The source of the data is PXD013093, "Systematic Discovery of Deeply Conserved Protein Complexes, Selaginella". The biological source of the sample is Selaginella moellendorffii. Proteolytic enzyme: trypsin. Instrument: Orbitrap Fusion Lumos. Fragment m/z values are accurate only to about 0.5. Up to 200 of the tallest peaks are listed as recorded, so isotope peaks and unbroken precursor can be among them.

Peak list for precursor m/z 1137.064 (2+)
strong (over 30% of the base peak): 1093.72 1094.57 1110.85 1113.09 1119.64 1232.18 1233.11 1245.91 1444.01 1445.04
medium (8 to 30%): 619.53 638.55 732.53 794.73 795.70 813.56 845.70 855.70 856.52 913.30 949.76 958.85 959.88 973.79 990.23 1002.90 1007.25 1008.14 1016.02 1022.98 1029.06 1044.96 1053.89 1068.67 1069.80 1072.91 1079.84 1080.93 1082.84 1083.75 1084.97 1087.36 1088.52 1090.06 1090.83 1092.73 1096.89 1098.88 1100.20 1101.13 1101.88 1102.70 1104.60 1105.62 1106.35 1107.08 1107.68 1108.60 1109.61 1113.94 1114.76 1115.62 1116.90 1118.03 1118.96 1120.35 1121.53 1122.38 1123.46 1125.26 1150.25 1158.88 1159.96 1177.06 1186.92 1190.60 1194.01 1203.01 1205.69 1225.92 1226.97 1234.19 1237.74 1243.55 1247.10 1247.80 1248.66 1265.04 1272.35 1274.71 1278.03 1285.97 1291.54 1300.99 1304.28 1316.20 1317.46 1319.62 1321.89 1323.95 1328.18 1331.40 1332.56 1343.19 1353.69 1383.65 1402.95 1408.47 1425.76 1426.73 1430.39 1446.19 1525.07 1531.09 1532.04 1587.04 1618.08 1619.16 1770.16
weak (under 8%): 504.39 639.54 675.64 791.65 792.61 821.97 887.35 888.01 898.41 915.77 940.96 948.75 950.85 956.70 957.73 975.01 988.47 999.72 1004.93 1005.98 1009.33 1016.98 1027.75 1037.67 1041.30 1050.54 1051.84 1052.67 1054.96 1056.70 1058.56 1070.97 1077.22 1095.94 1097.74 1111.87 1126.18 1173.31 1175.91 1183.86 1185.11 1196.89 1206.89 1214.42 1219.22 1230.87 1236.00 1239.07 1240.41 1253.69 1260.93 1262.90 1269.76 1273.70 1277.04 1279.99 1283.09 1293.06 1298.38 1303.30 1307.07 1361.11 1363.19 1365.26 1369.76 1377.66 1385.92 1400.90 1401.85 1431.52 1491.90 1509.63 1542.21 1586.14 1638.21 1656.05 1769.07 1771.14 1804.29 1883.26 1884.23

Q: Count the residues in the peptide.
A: It contains 21 residues.

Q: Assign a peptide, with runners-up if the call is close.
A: EILDNASSPTSGQQLLDIEDK [secure, 99%]

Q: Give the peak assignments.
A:
1444.01	y13+
1445.04	y13+ isotope
1245.91	y11+
1531.09	y14+
1618.08	y15+
1532.04	y14+ isotope
638.55	b6-H2O+
1619.16	y15+ isotope
1247.10	y11+ isotope
1158.88	y10+
959.88	y18++
619.53	y5+
845.70	y7+
1101.88	y9+
813.56	b8-NH3+
973.79	y8+
1770.16	b17+
1159.96	y10+ isotope
1300.99	b13+
732.53	y6+
1072.91	y20++
1883.26	b18+
504.39	y4+
1884.23	b18+ isotope
1771.14	b17+ isotope
956.70	y8-NH3+

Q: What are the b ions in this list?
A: b13, b17 and b18.

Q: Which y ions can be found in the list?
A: y4, y5, y6, y7, y8, y9, y10, y11, y13, y14, y15, y18 and y20.